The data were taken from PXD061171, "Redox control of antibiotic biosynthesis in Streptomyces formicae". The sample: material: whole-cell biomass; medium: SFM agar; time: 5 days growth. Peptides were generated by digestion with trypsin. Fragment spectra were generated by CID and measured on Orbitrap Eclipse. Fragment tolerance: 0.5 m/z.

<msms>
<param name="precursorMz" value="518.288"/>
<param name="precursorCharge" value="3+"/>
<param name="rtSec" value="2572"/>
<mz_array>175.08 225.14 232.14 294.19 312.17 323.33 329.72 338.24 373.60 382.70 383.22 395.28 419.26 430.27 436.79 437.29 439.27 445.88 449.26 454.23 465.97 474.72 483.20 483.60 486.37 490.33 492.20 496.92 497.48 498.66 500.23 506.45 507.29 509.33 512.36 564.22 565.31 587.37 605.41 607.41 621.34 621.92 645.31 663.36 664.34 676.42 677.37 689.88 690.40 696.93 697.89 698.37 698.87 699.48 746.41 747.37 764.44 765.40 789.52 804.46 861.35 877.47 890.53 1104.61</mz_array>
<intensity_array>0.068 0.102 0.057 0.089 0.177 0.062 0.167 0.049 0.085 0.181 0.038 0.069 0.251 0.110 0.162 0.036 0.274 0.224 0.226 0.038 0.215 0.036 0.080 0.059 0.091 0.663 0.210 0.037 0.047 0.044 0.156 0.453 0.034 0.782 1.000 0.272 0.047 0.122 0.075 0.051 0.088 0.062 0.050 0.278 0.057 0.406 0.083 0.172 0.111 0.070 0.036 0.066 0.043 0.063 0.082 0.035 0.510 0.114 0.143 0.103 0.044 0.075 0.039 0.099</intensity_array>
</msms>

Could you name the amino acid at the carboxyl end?
R, arginine.

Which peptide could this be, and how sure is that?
{"[+304.2071]-GGVSAITVDHHR": 0.99}

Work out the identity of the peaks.
ion	m/z
y1	175.08
y3^2+	225.14
y2-18	294.19
y2	312.17
y6^2+	382.70
b6^2+	395.28
b2	419.26
y7-18^2+	430.27
b7-18^2+	436.79
y7^2+	439.27
b7^2+	445.88
y3	449.26
y8-18^2+	465.97
y8^2+	474.72
b8-18^2+	486.37
a3	490.33
y9-18^2+	509.33
parent-18^3+	512.36
y4	564.22
y4 M+1	565.31
b4-18 or y11-18^2+	587.37
b4	605.41
b10^2+	621.34
y5-18	645.31
y5	663.36
y5 M+1	664.34
b5	676.42
b5 M+1	677.37
b11^2+	689.88
y6-18	746.41
y6	764.44
y6 M+1	765.40
b6	789.52
y7	877.47
b7	890.53
b9	1104.61